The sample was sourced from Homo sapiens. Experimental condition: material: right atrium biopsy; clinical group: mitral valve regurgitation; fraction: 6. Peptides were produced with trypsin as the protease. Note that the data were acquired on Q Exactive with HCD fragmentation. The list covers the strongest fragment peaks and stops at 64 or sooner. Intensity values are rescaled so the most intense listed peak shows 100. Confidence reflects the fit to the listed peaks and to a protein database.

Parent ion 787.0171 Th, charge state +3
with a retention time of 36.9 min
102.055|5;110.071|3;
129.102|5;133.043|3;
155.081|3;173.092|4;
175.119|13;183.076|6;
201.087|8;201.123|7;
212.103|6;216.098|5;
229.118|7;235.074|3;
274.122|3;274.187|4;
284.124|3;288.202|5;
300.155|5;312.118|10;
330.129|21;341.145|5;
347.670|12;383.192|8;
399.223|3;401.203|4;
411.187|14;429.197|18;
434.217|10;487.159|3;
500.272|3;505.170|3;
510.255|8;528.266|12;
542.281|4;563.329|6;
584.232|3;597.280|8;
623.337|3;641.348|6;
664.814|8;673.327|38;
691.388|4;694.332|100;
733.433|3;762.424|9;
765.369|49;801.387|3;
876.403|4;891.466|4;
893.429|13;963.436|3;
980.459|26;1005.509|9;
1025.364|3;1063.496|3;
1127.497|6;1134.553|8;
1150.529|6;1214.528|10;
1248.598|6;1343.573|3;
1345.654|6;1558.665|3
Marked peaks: y1 +R = 175.12; y2 +V = 274.19; y3 +C[+57.0215] = 434.22; y4 +Y = 597.28; y5 +P = 694.33; y5++ = 347.67; y6 +A = 765.37; y6++ = 383.19; y7 +Q = 893.43; y8 +S = 980.46; y9 +M[+15.9949] = 1127.50; y10 +S = 1214.53; y11 +E = 1343.57; y14 +GGT = 1558.67; b2 +EA = 201.09; b3 +E = 330.13; b4 +V = 429.20; b5 +V = 528.27; b6 +L = 641.35; b7 +C[+57.0215] = 801.39; y7-NH3 = 876.40; y8-NH3 = 963.44; y9-CH4SO = 1063.50; y10-CH4SO = 1150.53; b2-H2O = 183.08; b3-H2O = 312.12; b4-H2O = 411.19; b5-H2O = 510.26; b6-H2O = 623.34; a1 = 102.06; a2 = 173.09; a4 = 401.20; a5 = 500.27; internal EV-CO = 201.12; internal SQ = 216.10; internal EV = 229.12; internal SM[+15.9949] = 235.07; internal LC[+57.0215] = 274.12; internal AEV = 300.16; internal AEVV = 399.22; immonium C(cam) = 133.04
Sequence: EAEVVLC[+57.0215]GGTESM[+15.9949]SQAPYC[+57.0215]VR (very high)
Modifications: carbamidomethylation on C7, oxidation on M13 and carbamidomethylation on C19; Elemental formula: C96H155N27O36S3; Calculated monoisotopic mass: 2358.0290 Da; Precursor mass error: +0.2 ppm; Backbone bonds with an ion: 17 of 20; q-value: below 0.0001; Protein match: 3-ketoacyl-CoA thiolase, mitochondrial (ACAA2, P42765); Measured neutral mass: 2358.029 Da; Stretches of unproven order: E1-A2, G8-T10